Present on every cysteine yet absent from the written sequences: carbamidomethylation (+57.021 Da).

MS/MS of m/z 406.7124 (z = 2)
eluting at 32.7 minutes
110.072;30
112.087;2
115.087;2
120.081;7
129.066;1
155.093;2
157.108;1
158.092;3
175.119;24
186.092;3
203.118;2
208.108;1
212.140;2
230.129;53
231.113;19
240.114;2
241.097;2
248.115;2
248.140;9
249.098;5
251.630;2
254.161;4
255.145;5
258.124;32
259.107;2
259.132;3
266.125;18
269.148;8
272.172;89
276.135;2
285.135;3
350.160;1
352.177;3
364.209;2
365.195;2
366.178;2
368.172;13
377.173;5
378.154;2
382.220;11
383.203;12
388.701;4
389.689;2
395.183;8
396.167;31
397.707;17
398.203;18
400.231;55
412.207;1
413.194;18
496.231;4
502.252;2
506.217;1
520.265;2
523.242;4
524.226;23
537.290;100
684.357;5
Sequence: QFHQPR
Confidence: 99%
Could also be: none found
Monoisotopic mass: 811.4089 Da | Intensity explained: 79% | Protein match: dCTP pyrophosphatase 1 (DCTPP1, Q9H773) | Taxon: Homo sapiens | Neutral mass: 811.410 Da | Order not shown by the fragments: none
Fragment annotation:
110.072;30 Imm-H
112.087;2 Imm-R-NH3
115.087;2 unknown
120.081;7 Imm-F
129.066;1 unknown
155.093;2 unknown
157.108;1 y1-H2O
158.092;3 y1-NH3
175.119;24 y1
186.092;3 unknown
203.118;2 unknown
208.108;1 unknown
212.140;2 unknown
230.129;53 unknown
231.113;19 unknown
240.114;2 unknown
241.097;2 unknown
248.115;2 unknown
248.140;9 a2
249.098;5 unknown
251.630;2 unknown
254.161;4 y2-H2O
255.145;5 y2-NH3
258.124;32 b2-H2O
259.107;2 b2-NH3
259.132;3 unknown
266.125;18 int. HQ
269.148;8 y4++
272.172;89 y2
276.135;2 b2
285.135;3 int. FH
350.160;1 unknown
352.177;3 unknown
364.209;2 unknown
365.195;2 unknown
366.178;2 unknown
368.172;13 unknown
377.173;5 unknown
378.154;2 unknown
382.220;11 y3-H2O
383.203;12 y3-NH3
388.701;4 unknown
389.689;2 unknown
395.183;8 b3-H2O
396.167;31 b3-NH3
397.707;17 precursor-H2O++
398.203;18 precursor-NH3++
400.231;55 y3
412.207;1 unknown
413.194;18 b3
496.231;4 unknown
502.252;2 unknown
506.217;1 unknown
520.265;2 y4-NH3
523.242;4 b4-H2O
524.226;23 b4-NH3
537.290;100 y4
684.357;5 y5

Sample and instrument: Taxon: Homo sapiens. Note that fragmentation was by HCD.